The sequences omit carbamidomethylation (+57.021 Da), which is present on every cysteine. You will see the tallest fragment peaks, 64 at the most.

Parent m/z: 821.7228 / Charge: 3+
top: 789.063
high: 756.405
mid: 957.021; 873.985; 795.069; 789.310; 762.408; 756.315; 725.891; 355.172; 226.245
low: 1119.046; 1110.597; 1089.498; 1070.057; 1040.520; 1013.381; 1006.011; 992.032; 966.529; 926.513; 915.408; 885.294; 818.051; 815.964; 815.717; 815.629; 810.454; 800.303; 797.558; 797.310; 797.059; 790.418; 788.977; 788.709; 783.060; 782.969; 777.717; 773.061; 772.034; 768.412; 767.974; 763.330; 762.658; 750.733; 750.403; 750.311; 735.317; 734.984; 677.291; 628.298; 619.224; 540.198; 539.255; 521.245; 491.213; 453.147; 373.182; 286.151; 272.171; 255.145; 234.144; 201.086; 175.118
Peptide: RES[Phospho]PS[Phospho]PAKPSRPSPSQQTIPR
Chance of being right: 90%
Modified residues: phosphorylation on S3 and phosphorylation on S5; Chemical formula: C97H165N33O38P2; Theoretical neutral mass: 2462.1469 Da; Cleavages seen: 9 of 20; Observed mass: 2462.147 Da; Stretches of unproven order: R1-E2, P4-S5, P6-A7, P9-R11, P12-S13, P14-I19
Peak assignments:
175.118: y1
255.145: y2-NH3
272.171: y2
286.151: b2
355.172: b3-H3PO4
453.147: b3
619.224: b5-H3PO4
628.298: b11-H3PO4²⁺
677.291: b11²⁺
725.891: y13²⁺
789.063: precursor-H3PO4³⁺
815.717: precursor-H2O³⁺
873.985: y16²⁺
885.294: b7
915.408: b8-H3PO4
926.513: y8
957.021: y18-H3PO4²⁺
1006.011: y18²⁺
1013.381: b8
1040.520: y19-H3PO4²⁺
1089.498: y19²⁺
1110.597: y10

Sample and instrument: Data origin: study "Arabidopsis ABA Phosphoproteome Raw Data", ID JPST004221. The sample was obtained from Arabidopsis thaliana. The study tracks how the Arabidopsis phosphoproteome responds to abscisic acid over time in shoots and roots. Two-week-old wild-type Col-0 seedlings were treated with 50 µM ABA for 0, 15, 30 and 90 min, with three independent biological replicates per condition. The sample: strain: Col-0; genotype: wild type; material: shoot; treatment: abscisic acid (ABA); dose: 50 µM; time: 90 min; extract: phosphopeptide enrichment (HAMMOC). The protease used was trypsin. Measured on Q Exactive (HCD).